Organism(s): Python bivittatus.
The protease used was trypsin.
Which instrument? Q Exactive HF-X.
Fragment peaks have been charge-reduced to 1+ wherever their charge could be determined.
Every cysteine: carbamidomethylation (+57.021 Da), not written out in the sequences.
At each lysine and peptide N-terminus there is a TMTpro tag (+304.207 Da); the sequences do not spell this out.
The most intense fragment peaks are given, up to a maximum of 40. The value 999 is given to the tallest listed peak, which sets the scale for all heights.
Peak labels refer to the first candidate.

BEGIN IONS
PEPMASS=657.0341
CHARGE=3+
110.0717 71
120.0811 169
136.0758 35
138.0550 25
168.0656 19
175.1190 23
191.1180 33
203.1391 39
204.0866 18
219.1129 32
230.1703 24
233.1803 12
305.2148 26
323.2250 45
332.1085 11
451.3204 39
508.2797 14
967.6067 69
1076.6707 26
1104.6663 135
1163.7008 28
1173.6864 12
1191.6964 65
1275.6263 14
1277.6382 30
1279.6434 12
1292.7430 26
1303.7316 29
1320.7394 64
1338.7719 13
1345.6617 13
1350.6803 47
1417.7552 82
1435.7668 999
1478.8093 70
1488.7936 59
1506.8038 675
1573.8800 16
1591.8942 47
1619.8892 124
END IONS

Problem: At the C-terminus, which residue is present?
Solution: That is leucine or isoleucine (L/I).

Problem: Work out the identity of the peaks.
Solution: 203.14 = y2 +AL, 967.61 = b3 +KTE, 1104.67 = b4 +H, 1191.70 = b5 +S, 1320.74 = b6 +E, 1435.77 = b7 +D, 1506.80 = b8 +A, 1619.89 = b9 +L, 1173.69 = b5-H2O, 1417.76 = b7-H2O, 1488.79 = b8-H2O, 1076.67 = a4, 1163.70 = a5, 1292.74 = a6, 1478.81 = a8, 1591.89 = a9, 191.12 = internal FA-CO, 219.11 = internal FA, 332.11 = internal SED, 110.07 = H immonium, 120.08 = F immonium, 305.21 = intact tag

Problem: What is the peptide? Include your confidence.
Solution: KTEHSEDALFAL (99%)

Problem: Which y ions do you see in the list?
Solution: y2.